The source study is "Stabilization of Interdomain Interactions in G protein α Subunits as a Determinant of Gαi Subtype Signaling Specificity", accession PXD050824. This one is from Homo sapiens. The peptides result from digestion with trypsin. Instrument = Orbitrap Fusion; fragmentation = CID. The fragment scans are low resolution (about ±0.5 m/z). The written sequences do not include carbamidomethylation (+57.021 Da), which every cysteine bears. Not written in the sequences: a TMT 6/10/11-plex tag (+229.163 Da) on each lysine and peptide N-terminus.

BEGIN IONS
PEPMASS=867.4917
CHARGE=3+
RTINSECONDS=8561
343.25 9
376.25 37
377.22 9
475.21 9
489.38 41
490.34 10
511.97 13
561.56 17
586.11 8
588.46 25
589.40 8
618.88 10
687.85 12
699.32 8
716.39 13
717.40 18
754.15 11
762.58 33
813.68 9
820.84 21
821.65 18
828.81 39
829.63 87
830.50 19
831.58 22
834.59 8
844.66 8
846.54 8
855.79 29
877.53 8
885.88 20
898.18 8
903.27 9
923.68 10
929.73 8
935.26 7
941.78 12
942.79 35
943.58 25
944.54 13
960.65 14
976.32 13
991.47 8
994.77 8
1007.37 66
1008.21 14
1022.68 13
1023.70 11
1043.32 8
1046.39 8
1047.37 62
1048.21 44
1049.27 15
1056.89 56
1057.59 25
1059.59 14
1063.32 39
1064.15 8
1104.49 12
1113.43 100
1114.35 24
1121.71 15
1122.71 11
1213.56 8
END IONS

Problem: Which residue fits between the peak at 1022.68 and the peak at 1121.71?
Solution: The distance between the peaks is 99.03, which fits the residue mass of valine (V), 99.07.

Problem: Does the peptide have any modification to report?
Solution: No, there is none to report.

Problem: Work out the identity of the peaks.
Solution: 343.25 = b1, 376.25 = y1, 377.22 = y1 M+1, 489.38 = y2, 490.34 = y2 M+1, 588.46 = y3, 589.40 = y3 M+1, 618.88 = b9++, 717.40 = y4, 762.58 = b12-H2O++, 831.58 = y5, 923.68 = b6, 942.79 = b15++, 960.65 = y6, 1007.37 = b16++, 1022.68 = b7, 1023.70 = b7 M+1, 1056.89 = b17++, 1059.59 = y7, 1113.43 = b18++, 1121.71 = b8, 1122.71 = b8 M+1

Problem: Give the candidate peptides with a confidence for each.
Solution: IPEQIIVVDSSMVENEVIK
Est. probability: 0.99

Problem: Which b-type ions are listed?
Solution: b1, b6, b7, b8, b9, b15, b16, b17 and b18.

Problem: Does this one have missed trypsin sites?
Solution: No missed sites.

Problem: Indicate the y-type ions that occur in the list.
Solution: y1, y2, y3, y4, y5, y6 and y7.